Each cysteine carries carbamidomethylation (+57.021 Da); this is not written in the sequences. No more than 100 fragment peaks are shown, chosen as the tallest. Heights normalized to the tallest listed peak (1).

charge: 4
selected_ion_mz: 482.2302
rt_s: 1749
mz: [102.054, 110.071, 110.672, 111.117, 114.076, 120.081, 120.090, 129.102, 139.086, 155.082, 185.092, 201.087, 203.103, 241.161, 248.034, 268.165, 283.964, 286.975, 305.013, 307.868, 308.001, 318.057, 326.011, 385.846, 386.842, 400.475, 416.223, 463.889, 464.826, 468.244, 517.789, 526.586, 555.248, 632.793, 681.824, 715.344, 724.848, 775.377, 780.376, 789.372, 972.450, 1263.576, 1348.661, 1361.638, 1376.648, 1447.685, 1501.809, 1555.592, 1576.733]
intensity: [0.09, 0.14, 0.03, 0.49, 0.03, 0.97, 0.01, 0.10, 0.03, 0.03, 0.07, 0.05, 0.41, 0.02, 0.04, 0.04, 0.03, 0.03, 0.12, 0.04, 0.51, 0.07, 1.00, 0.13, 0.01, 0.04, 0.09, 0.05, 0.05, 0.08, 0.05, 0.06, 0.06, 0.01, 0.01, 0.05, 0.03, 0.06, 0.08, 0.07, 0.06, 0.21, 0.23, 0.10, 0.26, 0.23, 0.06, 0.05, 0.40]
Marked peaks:
203.103 → y2
972.450 → b9
555.248 → b10++
1263.576 → b12
1376.648 → b13
1447.685 → b14
1576.733 → b15
185.092 → y2-H2O
715.344 → b14-H2O++
1348.661 → a13
155.082 → PG internal
201.087 → AE internal
268.165 → PGI internal
468.244 → PGIAE internal
102.054 → E immonium
110.071 → H immonium
120.081 → F immonium
Sequence: TNTKESSSHHPGIAEFPS - 0.90
Precursor mass error: +0.1 ppm | Bond coverage: 7 of 17 | Source protein: Fibrinogen alpha chain (FGA, P02671) | Taxon: Homo sapiens | Measured neutral mass: 1924.892 Da | Order taken from the database: T1-H9, P11-G12, P17-S18

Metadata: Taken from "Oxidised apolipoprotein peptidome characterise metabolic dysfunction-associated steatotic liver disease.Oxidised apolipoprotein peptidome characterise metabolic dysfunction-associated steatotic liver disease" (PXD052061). Source organism: Homo sapiens. The sample: material: serum. The peptides were measured without protease digestion. What were the spectra measured on? Q Exactive.